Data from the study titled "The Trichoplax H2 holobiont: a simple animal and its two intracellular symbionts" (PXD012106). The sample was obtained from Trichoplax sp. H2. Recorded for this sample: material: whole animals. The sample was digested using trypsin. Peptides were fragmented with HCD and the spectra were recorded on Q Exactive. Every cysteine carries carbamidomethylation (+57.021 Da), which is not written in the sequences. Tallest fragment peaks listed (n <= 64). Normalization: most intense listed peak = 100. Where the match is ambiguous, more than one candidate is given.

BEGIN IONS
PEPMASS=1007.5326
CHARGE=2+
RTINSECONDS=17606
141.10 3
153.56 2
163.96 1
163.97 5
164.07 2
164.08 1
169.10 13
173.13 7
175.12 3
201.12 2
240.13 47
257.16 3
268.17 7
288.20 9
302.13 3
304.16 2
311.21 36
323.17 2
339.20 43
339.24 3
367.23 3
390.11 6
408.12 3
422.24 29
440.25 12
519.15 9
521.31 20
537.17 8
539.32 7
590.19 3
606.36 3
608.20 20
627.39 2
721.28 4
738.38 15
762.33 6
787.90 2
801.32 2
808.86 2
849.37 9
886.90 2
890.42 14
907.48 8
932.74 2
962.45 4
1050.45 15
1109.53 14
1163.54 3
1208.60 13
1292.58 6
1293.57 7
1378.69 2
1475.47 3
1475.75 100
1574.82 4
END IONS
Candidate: TVPAAVPGIVFLSGGQSEER
Estimated probability: 99%
Mods: none | Precursor error: -1.2 ppm | Explained intensity: 67% | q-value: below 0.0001 | Source protein: Fructose-bisphosphate aldolase (TRIADDRAFT_38271, B3S803) | Residues: 257-276 | Measured neutral mass: 2013.051 Da | Order taken from the database: T1-V2, P3-A5, G8-I9, G14-E18
Annotation: [(1475.75, "y14"), (240.13, "int. PAA"), (339.20, "int. VPAA"), (422.24, "b5-H2O"), (521.31, "b6-H2O"), (738.38, "y14++"), (1109.53, "y10"), (1208.60, "y11"), (169.10, "int. PA"), (440.25, "b5"), (849.37, "y8"), (907.48, "y18++"), (539.32, "b6"), (173.13, "a2"), (268.17, "int. VPA"), (762.33, "y7"), (962.45, "y9"), (1574.82, "y15"), (175.12, "y1"), (141.10, "int. PA-CO"), (367.23, "int. VPGI"), (787.90, "y15++"), (1378.69, "y13"), (304.16, "y2"), (201.12, "b2")]